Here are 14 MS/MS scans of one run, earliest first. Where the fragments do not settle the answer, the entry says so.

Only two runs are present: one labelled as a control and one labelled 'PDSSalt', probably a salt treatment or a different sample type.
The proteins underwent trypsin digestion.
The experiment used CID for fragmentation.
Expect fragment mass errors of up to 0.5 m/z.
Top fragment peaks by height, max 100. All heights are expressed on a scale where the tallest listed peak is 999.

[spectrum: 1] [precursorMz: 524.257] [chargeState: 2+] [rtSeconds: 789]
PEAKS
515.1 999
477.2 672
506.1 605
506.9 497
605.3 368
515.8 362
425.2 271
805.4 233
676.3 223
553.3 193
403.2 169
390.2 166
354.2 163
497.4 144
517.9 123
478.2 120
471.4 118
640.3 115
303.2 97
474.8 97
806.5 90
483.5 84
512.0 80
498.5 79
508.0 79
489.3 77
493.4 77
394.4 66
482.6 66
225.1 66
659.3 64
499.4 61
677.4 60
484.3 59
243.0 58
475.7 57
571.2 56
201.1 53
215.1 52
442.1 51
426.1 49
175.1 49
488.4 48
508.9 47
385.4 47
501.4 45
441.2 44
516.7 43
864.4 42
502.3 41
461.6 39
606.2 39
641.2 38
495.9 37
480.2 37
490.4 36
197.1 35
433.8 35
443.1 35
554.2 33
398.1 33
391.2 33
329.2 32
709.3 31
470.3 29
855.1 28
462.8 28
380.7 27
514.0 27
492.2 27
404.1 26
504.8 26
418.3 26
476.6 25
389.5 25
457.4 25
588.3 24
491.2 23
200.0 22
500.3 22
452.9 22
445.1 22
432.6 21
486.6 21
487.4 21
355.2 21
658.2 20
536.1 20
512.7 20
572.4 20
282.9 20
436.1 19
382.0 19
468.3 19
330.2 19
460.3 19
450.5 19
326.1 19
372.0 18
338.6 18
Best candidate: EIEAQSSQR (0.98)
Modified residues: none
Fragment ions:
175.1	y(1)
303.2	y(2)
390.2	y(3)
477.2	y(4)
605.3	y(5)
676.3	y(6)
805.4	y(7)
403.2	y(7)++
571.2	b(5)
588.3	y(5)-NH3
659.3	y(6)-NH3
225.1	b(2)-H2O
354.2	b(3)-H2O
425.2	b(4)-H2O
553.3	b(5)-H2O
640.3	b(6)-H2O
215.1	a(2)
515.1	precursor-H2O++
355.2	b(3)-H2O isotope
391.2	y(3) isotope
426.1	b(4)-H2O isotope
478.2	y(4) isotope
572.4	b(5) isotope
606.2	y(5) isotope
677.4	y(6) isotope
806.5	y(7) isotope

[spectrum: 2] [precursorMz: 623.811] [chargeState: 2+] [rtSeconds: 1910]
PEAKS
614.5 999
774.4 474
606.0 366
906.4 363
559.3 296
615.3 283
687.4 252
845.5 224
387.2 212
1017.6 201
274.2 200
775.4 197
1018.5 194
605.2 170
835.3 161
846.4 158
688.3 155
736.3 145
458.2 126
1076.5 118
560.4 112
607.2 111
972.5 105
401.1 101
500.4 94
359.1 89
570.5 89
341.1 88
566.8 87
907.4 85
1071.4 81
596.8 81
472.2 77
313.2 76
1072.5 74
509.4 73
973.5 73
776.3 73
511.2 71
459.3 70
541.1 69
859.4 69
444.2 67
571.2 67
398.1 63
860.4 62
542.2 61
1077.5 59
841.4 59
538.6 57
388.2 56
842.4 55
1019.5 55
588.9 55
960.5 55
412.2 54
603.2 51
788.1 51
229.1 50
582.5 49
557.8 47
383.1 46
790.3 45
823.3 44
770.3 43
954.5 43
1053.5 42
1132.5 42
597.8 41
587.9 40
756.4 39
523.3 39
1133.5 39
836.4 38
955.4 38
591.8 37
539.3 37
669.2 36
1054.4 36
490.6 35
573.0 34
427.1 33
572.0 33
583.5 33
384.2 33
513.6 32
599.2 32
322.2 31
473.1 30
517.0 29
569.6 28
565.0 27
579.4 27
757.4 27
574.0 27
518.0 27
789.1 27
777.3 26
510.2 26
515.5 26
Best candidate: AVGIAVESDEEK (0.95)
Modified residues: none
Fragment ions:
736.3	y(6)
835.3	y(7)
906.4	y(8)
1076.5	y(10)
341.1	b(4)
412.2	b(5)
511.2	b(6)
842.4	b(9)
387.2	y(3)-H2O
313.2	a(4)
614.5	precursor-H2O++
836.4	y(7) isotope
907.4	y(8) isotope
1077.5	y(10) isotope

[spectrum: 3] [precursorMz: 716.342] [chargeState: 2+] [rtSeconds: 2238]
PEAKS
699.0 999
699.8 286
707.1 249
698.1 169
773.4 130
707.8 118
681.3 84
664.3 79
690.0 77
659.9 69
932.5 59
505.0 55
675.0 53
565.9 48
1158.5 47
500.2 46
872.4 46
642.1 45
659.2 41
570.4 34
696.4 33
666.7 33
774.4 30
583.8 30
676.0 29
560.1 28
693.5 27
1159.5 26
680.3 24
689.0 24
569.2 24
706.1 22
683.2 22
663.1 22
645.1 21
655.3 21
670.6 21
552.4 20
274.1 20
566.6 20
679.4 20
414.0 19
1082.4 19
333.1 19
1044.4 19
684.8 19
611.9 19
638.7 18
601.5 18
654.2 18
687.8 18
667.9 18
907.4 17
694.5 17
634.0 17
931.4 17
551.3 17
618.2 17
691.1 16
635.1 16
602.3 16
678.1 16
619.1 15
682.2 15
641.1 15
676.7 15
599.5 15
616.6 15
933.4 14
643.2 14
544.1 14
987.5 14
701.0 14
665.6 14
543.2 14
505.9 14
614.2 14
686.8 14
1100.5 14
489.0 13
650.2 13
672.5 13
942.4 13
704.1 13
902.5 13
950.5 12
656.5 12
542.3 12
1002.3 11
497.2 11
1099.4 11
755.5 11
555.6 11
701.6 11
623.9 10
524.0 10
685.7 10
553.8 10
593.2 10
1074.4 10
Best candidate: IC(cam)NGDVPETIEGK (0.98)
Modified residues: carbamidomethylation on C2
Fragment ions:
773.4	y(7)
872.4	y(8)
1158.5	y(11)
659.9	y(12)++
274.1	b(2)
560.1	b(5)
659.2	b(6)
642.1	b(6)-NH3
707.1	precursor-H2O++
643.2	b(6)-NH3 isotope
774.4	y(7) isotope
1159.5	y(11) isotope

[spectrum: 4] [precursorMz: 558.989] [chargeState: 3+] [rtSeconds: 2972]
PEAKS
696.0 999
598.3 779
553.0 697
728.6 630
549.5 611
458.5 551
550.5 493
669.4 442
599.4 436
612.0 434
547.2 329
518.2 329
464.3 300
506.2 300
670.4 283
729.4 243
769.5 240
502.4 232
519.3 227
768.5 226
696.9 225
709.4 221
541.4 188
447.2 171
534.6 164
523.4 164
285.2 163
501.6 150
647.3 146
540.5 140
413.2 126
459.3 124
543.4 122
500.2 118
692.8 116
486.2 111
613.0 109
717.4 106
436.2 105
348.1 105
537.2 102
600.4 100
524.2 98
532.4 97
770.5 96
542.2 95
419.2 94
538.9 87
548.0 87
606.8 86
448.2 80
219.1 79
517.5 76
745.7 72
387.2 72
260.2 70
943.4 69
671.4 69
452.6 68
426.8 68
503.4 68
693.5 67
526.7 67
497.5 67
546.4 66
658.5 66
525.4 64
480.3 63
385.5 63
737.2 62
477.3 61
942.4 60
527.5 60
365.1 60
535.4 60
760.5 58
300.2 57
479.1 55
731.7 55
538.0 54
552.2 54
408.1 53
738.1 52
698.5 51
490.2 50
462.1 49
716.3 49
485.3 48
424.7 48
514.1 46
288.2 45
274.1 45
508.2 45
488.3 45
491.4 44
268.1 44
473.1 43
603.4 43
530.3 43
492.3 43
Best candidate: QGVPAPDLKPGEVLVR (0.95)
Modified residues: none
Fragment ions:
274.1	y(2)
387.2	y(3)
486.2	y(4)
769.5	y(7)
506.2	y(9)++
612.0	y(11)++
696.0	y(13)++
464.3	y(13)+++
285.2	b(3)
502.4	b(10)++
436.2	b(5)-NH3
532.4	b(6)-H2O
647.3	b(7)-H2O or y(12)++
553.0	precursor-H2O+++
770.5	y(7) isotope

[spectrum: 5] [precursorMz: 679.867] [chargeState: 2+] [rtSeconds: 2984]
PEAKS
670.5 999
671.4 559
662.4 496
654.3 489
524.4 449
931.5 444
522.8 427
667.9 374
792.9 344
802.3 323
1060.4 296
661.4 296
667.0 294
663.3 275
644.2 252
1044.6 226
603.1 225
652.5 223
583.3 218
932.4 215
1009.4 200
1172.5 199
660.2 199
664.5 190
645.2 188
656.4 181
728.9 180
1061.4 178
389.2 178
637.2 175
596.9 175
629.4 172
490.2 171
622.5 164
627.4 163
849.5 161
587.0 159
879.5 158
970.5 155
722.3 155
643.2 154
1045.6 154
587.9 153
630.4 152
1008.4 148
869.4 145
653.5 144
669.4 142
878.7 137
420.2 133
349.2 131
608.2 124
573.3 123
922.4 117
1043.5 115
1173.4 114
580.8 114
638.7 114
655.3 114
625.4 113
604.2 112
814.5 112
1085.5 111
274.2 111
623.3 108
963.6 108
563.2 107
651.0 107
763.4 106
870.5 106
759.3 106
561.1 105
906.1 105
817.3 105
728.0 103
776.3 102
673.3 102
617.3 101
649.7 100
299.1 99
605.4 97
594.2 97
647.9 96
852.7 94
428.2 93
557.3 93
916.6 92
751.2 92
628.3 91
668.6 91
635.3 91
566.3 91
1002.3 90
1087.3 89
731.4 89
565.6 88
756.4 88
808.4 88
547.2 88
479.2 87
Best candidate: unidentified

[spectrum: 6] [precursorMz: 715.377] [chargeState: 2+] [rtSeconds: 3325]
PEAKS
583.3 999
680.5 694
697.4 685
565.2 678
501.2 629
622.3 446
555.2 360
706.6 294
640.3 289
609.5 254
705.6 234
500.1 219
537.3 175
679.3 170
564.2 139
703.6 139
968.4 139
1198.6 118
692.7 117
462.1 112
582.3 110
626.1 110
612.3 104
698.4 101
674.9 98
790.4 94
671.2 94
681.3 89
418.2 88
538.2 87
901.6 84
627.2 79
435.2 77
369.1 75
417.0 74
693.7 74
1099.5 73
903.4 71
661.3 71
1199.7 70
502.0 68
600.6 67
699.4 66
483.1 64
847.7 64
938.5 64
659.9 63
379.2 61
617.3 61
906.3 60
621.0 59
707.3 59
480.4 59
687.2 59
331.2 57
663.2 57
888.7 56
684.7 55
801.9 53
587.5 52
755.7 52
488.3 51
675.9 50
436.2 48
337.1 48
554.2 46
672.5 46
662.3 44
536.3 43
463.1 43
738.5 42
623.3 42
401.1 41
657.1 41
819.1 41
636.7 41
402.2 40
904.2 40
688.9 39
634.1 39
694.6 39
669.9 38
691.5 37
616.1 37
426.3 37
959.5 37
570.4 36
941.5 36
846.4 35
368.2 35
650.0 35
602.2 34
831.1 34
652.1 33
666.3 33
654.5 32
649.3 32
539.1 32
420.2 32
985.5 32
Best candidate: IVQDALDNVMVGR (0.40)
Fragment ions:
331.2	y(3)
462.1	y(4)
790.4	y(7)
903.4	y(8)
609.5	y(11)++
640.3	b(6)
968.4	b(9)
1099.5	b(10)
1198.6	b(11)
622.3	b(6)-H2O
612.3	a(6)
706.6	precursor-H2O++
463.1	y(4) isotope
904.2	y(8) isotope
1199.7	b(11) isotope

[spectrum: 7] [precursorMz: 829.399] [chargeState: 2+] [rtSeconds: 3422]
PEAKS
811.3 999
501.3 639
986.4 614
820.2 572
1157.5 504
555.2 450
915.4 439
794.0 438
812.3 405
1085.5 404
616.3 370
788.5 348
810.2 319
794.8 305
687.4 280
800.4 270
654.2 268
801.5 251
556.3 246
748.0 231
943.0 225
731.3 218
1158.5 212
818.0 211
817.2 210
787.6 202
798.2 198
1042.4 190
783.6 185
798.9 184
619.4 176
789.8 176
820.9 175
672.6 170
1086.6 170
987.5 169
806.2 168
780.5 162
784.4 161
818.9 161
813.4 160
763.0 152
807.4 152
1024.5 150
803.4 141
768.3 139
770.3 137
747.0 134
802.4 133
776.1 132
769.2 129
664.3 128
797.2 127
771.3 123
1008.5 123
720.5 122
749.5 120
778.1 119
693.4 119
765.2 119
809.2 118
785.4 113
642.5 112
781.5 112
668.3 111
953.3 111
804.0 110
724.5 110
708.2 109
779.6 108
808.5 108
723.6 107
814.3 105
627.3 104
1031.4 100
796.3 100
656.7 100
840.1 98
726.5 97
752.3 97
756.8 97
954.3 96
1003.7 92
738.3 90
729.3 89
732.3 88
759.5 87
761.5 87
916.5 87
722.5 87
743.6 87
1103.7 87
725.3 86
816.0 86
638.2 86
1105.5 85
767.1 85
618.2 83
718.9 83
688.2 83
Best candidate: EESNLVADLADPEQK (0.99)
Modified residues: none
Fragment ions:
501.3	y(4)
616.3	y(5)
687.4	y(6)
800.4	y(7)
915.4	y(8)
986.4	y(9)
1085.5	y(10)
1042.4	b(10)
1157.5	b(11)
555.2	b(5)-H2O
1024.5	b(10)-H2O
820.2	precursor-H2O++
688.2	y(6) isotope
916.5	y(8) isotope
987.5	y(9) isotope
1086.6	y(10) isotope
1158.5	b(11) isotope

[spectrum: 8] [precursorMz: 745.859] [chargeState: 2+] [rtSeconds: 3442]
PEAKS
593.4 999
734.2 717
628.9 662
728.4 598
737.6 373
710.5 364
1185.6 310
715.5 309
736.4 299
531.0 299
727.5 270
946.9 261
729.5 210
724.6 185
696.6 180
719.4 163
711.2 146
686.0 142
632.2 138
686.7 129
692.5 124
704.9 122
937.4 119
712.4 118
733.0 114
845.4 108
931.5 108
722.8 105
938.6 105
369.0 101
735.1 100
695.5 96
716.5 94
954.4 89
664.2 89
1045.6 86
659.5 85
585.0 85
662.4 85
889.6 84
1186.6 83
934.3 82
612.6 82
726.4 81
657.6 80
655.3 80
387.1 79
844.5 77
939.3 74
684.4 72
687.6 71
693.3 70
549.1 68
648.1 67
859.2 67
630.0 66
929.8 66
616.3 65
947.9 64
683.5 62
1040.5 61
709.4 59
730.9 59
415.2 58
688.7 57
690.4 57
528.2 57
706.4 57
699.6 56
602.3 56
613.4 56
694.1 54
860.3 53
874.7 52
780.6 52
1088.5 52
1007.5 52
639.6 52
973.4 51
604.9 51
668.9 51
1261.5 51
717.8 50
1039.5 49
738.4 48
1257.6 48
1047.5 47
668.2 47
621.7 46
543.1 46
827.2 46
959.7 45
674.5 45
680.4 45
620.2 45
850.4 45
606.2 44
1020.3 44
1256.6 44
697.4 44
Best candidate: SFAPDEEINEALR (0.85)
Modified residues: none
Fragment ions:
602.3	y(5)
715.5	y(6)
844.5	y(7)
973.4	y(8)
1088.5	y(9)
1185.6	y(10)
593.4	y(10)++
1256.6	y(11)
628.9	y(11)++
889.6	b(8)
716.5	y(6) isotope
1186.6	y(10) isotope

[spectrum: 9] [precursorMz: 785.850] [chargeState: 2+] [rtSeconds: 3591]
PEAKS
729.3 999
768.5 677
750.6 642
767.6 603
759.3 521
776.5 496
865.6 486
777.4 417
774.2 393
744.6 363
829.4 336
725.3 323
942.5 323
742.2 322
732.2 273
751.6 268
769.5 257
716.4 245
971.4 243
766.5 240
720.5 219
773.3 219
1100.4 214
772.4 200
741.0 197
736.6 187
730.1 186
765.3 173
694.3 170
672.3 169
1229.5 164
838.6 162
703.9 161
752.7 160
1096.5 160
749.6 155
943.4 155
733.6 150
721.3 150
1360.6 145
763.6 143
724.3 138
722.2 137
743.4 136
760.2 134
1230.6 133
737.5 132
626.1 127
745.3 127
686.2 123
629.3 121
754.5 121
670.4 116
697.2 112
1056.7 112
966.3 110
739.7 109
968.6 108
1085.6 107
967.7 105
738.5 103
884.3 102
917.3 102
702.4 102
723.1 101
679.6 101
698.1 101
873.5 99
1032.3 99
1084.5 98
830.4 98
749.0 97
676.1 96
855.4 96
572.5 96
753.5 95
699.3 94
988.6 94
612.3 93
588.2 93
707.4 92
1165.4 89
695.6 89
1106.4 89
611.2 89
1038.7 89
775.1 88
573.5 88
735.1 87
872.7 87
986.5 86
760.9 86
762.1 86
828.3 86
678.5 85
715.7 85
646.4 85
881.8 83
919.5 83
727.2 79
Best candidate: LPMEESYWEQMK (0.85)
Modified residues: none
Fragment ions:
721.3	y(5)
884.3	y(6)
971.4	y(7)
1100.4	y(8)
1229.5	y(9)
1360.6	y(10)
729.3	y(11)++
1165.4	b(9)
776.5	precursor-H2O++
1230.6	y(9) isotope

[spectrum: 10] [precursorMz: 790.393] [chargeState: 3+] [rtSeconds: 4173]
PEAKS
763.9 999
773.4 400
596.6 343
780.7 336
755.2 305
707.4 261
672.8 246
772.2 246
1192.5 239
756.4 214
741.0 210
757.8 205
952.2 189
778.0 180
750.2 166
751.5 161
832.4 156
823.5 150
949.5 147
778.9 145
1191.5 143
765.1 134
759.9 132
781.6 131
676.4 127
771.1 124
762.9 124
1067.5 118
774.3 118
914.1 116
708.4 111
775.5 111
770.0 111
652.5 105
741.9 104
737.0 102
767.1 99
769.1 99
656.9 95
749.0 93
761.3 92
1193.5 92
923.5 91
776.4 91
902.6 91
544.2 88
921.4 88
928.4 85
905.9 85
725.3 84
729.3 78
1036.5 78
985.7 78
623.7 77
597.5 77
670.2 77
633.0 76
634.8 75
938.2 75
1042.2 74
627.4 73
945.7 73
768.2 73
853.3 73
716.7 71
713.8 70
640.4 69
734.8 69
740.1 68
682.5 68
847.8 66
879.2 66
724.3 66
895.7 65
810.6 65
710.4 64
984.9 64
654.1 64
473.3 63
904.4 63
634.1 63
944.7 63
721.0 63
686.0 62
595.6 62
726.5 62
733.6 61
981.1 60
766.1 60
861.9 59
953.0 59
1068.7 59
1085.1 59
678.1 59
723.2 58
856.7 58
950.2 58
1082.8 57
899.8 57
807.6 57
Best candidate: no peptide assigned

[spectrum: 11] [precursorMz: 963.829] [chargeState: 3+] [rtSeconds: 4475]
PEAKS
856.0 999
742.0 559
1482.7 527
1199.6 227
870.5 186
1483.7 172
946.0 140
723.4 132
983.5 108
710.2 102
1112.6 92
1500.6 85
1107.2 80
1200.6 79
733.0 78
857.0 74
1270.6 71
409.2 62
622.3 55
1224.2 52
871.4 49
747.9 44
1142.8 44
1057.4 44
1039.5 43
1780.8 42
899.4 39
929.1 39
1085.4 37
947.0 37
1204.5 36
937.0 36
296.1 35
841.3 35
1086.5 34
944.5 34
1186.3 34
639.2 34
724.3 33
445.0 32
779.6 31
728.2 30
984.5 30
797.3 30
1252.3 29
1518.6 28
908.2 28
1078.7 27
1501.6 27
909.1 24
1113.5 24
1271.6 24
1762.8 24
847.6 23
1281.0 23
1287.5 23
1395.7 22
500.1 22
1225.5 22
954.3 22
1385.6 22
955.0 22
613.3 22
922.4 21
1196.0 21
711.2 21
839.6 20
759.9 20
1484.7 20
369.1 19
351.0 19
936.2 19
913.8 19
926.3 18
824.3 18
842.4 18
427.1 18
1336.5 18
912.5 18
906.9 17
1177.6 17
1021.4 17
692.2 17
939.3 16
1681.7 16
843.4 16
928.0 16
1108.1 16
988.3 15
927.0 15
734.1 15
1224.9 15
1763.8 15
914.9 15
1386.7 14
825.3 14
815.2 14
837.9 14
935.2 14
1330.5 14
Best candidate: TEVIYAGGPDVHGVPATPTELVWLPDR (0.55)
Fragment ions:
1225.5	y(10)
747.9	y(13)++
1078.7	y(20)++
1107.2	y(21)++
1142.8	y(22)++
1224.2	y(23)++
1395.7	b(14)
1252.3	b(24)++
870.5	b(9)-H2O
871.4	b(9)-H2O isotope

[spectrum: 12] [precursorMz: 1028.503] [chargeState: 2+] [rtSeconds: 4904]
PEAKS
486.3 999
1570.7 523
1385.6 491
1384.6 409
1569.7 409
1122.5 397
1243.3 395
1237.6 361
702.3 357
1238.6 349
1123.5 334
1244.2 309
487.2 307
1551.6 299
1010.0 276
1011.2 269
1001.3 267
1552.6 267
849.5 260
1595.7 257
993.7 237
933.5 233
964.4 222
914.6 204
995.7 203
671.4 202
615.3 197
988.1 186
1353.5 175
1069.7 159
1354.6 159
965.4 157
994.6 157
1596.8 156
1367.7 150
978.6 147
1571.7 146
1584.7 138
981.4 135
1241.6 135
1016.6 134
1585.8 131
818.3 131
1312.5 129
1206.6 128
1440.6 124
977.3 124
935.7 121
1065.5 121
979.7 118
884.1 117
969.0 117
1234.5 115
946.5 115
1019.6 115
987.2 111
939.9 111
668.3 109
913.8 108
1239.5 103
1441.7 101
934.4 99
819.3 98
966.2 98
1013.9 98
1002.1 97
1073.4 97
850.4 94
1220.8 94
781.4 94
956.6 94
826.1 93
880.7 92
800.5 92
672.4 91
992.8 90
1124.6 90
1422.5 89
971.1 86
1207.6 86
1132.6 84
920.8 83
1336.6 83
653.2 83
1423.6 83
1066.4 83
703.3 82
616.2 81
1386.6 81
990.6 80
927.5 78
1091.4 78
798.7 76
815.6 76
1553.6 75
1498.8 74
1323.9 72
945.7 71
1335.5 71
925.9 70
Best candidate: VEIESLFDGTDFSEPLTR isolated at M+1 (0.90)
Modified residues: none
Fragment ions:
486.3	y(4)
615.3	y(5)
702.3	y(6)
849.5	y(7)
964.4	y(8)
1065.5	y(9)
1122.5	y(10)
1237.6	y(11)
1384.6	y(12)
1584.7	y(14)
978.6	y(17)++
671.4	b(6)
818.3	b(7)
933.5	b(8)
990.6	b(9)
1091.4	b(10)
1206.6	b(11)
1353.5	b(12)
1440.6	b(13)
1569.7	b(14)
946.5	y(8)-H2O
800.5	b(7)-H2O
1335.5	b(12)-H2O
1422.5	b(13)-H2O
1551.6	b(14)-H2O
487.2	y(4) isotope
616.2	y(5) isotope
672.4	b(6) isotope
703.3	y(6) isotope
850.4	y(7) isotope
934.4	b(8) isotope
965.4	y(8) isotope
1066.4	y(9) isotope
1123.5	y(10) isotope
1207.6	b(11) isotope
1238.6	y(11) isotope
1354.6	b(12) isotope
1423.6	b(13)-H2O isotope
1441.7	b(13) isotope
1552.6	b(14)-H2O isotope
1585.8	y(14) isotope

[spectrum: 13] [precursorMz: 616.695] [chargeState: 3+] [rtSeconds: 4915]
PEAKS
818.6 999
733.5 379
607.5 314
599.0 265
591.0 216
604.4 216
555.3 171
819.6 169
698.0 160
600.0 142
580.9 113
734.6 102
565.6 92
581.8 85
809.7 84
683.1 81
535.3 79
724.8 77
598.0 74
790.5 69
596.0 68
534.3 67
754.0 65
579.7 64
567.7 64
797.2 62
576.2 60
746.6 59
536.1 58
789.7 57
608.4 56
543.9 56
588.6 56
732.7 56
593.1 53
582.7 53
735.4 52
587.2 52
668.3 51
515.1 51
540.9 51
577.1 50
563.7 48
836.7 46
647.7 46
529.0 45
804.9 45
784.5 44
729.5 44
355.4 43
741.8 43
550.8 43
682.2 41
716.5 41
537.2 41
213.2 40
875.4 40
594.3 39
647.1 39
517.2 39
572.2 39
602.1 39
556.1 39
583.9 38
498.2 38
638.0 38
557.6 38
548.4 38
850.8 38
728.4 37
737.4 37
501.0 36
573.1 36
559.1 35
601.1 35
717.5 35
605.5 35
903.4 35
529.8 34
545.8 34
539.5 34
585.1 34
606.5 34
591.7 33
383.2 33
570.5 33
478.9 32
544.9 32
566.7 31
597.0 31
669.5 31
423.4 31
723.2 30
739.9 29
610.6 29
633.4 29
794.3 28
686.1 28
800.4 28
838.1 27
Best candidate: VLGIATIAGQVVHEITAR (0.75)
Fragment ions:
591.0	y(11)++
698.0	y(13)++
733.5	y(14)++
818.6	y(16)++
213.2	b(2)
383.2	b(4)
668.3	b(7)
809.7	y(16)-H2O++
555.3	b(6) or y(10)++

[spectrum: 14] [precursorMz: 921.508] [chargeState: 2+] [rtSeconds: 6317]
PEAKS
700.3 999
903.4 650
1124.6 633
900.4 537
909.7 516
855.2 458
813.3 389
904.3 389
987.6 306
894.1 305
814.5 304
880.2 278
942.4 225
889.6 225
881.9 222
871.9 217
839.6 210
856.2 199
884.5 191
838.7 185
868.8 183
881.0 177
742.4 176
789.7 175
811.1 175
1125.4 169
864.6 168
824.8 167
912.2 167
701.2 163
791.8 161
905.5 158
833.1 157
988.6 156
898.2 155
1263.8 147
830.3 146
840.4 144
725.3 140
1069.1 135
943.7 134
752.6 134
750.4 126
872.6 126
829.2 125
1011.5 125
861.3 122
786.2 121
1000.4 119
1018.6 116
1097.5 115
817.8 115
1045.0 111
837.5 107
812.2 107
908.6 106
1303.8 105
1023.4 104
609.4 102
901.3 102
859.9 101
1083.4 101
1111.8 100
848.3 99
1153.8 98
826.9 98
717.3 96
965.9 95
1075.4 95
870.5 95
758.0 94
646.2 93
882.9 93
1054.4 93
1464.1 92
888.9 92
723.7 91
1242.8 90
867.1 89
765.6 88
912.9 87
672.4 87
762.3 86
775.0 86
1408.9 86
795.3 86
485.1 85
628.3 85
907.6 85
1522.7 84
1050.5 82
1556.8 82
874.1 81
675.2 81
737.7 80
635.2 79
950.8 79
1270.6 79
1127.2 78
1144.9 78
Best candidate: DSLLELALSSLPEDVLK (0.80)
Fragment ions:
700.3	y(6)
813.3	y(7)
900.4	y(8)
987.6	y(9)
742.4	b(7)
855.2	b(8)
942.4	b(9)
1011.5	b(10)-H2O
1124.6	b(11)-H2O
701.2	y(6) isotope
856.2	b(8) isotope
901.3	y(8) isotope
988.6	y(9) isotope
1125.4	b(11)-H2O isotope